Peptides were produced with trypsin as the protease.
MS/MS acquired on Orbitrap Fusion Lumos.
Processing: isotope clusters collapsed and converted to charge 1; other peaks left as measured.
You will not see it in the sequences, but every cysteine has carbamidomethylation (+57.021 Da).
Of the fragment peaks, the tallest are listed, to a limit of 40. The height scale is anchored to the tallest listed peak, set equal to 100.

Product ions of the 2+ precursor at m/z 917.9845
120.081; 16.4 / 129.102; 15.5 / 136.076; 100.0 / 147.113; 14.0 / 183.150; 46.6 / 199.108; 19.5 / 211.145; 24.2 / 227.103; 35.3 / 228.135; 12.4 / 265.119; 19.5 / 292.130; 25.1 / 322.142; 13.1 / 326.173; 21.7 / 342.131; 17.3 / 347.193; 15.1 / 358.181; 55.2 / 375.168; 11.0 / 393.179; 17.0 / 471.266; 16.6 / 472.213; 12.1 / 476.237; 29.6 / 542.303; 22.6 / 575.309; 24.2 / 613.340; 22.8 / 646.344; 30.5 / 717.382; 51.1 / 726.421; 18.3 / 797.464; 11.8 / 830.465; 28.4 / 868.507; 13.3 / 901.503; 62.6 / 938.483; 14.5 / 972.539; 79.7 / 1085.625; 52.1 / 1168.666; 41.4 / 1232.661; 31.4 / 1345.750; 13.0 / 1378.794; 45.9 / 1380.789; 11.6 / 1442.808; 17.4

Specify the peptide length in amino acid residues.
18 residues.

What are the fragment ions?
* 147.113 = y(1)
* 347.193 = y(3)
* 476.237 = y(4)
* 575.309 = y(5)
* 646.344 = y(6)
* 717.382 = y(7)
* 830.465 = y(8)
* 901.503 = y(9)
* 972.539 = y(10)
* 1085.625 = y(11)
* 1232.661 = y(12)
* 1345.750 = y(13)
* 1442.808 = y(14)
* 292.130 = b(3)
* 393.179 = b(4)
* 129.102 = y(1)-H2O
* 1168.666 = y(12)-CH4SO
* 1378.794 = y(14)-CH4SO
* 375.168 = b(4)-H2O
* 183.150 = internal PI-CO
* 199.108 = internal TP
* 211.145 = internal PI
* 265.119 = internal YT
* 322.142 = internal GYT
* 358.181 = internal PIM[Oxidation]
* 471.266 = internal PIM[Oxidation]L
* 542.303 = internal PIM[Oxidation]LA
* 613.340 = internal PIM[Oxidation]LAA
* 136.076 = Y immonium

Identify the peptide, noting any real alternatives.
1) AGYTPIM[Oxidation]LAALAAVEAEK, secure

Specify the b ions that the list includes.
b3 and b4.

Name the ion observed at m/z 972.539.
The annotation at m/z 972.539 is y(10), which stands for the last 10 residues (AALAAVEAEK), charge 1+.

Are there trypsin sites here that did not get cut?
It has none.

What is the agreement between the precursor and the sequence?
With a calculated m/z of 917.9846, the error comes to -0.1 ppm.